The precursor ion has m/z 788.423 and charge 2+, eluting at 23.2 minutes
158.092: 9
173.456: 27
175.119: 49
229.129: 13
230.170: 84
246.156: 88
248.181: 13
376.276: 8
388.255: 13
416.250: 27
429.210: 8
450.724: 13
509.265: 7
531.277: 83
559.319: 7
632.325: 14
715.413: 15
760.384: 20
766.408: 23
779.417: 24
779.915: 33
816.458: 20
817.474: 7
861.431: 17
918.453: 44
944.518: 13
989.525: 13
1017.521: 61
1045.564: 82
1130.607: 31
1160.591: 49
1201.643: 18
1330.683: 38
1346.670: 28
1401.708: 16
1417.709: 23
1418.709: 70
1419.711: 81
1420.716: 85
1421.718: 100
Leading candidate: [TMT6plex]-WDTQTGVIAEAR (almost certain)
Molecular formula: C66[13C]4H111N18[15N]O22
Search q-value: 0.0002
Protein match: Dynein axonemal heavy chain 17 (DNAH17, Q9UFH2)
Protein's organism: Homo sapiens
Neutral mass: 1574.831 Da
Order not shown by the fragments: none
Fragment matches: y1-NH3 = 158.092 | y1 = 175.119 | y2-NH3 = 229.129 | tag ion = 230.170 | y2 = 246.156 | a1 = 388.255 | b1 = 416.250 | y4-NH3 = 429.210 | b2 = 531.277 | y5 = 559.319 | b3 = 632.325 | y7 = 715.413 | b4 = 760.384 | precursor-H2O 2+ = 779.417 | precursor-H2O 2+ isotope = 779.915 | y8 = 816.458 | b5 = 861.431 | b6 = 918.453 | y9 = 944.518 | a7 = 989.525 | b7 = 1017.521 | y10 = 1045.564 | b8 = 1130.607 | y11 = 1160.591 | b9 = 1201.643 | b10 = 1330.683

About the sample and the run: Derived from Homo sapiens. Sample conditions: material: sperm from semen; clinical group: normal. The proteins were cleaved with trypsin. Mass spectrometer Orbitrap Fusion, fragmentation HCD.